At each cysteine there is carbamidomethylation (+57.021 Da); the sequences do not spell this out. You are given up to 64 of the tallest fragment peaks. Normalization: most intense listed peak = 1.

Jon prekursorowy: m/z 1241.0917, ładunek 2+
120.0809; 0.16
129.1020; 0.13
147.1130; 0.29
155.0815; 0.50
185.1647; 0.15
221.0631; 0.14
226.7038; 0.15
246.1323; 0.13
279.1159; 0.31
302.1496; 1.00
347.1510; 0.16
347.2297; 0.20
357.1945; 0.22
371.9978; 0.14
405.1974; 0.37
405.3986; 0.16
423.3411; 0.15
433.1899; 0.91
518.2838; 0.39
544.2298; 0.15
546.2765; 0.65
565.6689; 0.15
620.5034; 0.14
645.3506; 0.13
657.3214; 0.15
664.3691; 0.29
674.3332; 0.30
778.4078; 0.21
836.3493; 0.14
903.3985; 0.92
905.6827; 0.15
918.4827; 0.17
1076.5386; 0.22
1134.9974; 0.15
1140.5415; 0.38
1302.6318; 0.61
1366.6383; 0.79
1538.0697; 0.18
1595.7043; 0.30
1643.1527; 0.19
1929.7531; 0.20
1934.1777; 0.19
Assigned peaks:
ion	m/z
y1	147.1130
y3	347.2297
y6	664.3691
y8	778.4078
y12	1140.5415
y14	1366.6383
y17	1595.7043
y23^2+	1134.9974
b6	645.3506
y1-H2O	129.1020
y12-CH4SO	1076.5386
y14-CH4SO	1302.6318
a2	185.1647
internal PGF	302.1496
internal PGFM	433.1899
internal PGFMI	546.2765
internal PGFMIQ	674.3332
immonium F	120.0809
Interpretation: VIPGFMIQGGDPEGTGM[Oxidation]GGPGYSIK
Estimated confidence: 90%
Other contenders: none found
Elemental formula: C109H169N27O35S2 | Intensity explained: 55% | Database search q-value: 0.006 | Precursor neutral mass: 2480.169 Da

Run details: The sample: organism: Clostridium kluyveri-dominated enrichment culture; material: cell pellet; medium: mineral medium. Proteolysis: trypsin. Spectra from Q Exactive, fragmentation method HCD.